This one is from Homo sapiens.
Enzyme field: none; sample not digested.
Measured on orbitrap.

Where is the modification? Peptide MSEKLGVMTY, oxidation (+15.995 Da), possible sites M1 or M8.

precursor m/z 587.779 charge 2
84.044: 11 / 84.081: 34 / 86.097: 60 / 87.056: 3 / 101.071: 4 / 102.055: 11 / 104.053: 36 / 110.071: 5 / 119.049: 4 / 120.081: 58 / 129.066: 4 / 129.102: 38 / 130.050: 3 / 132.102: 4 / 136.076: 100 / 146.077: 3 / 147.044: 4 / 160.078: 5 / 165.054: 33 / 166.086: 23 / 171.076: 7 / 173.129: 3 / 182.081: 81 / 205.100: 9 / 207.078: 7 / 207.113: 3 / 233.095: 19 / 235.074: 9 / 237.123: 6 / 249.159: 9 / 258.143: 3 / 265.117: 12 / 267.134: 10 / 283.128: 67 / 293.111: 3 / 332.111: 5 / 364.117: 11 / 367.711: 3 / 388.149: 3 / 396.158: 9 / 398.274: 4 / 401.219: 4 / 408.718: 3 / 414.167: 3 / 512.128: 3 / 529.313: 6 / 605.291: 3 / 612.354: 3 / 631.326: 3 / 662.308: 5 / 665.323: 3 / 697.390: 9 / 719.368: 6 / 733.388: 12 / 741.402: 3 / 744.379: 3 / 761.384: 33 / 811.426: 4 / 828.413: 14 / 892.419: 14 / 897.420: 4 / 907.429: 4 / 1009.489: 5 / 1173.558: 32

The residue carrying it is M1: M(+15.99)SEKLGVMTY. Localization to M1 is in line with b2 at 235.074, b3 at 364.117 and b7 at 761.384; localization to M8 is not.

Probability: 0.99
Interpreted peaks: 84.044 is imm(E-H2O) | 84.081 is imm(K-NH3) | 86.097 is imm(L/I) | 102.055 is imm(E) | 104.053 is imm(M) | 136.076 is imm(Y) | 171.076 is b2-CH4SO | 182.081 is y1 | 205.100 is internal MT-CO | 207.078 is a2 | 233.095 is internal MT | 235.074 is b2 | 258.143 is internal EK | 265.117 is y2-H2O | 283.128 is y2 | 364.117 is b3 | 396.158 is y3-H2O | 398.274 is internal KLGV | 401.219 is internal LGVM | 414.167 is y3 | 605.291 is b5 | 662.308 is b6 | 665.323 is y6-H2O | 733.388 is a7 | 761.384 is b7 | 811.426 is y7 | 892.419 is b8 | 1009.489 is y9-H2O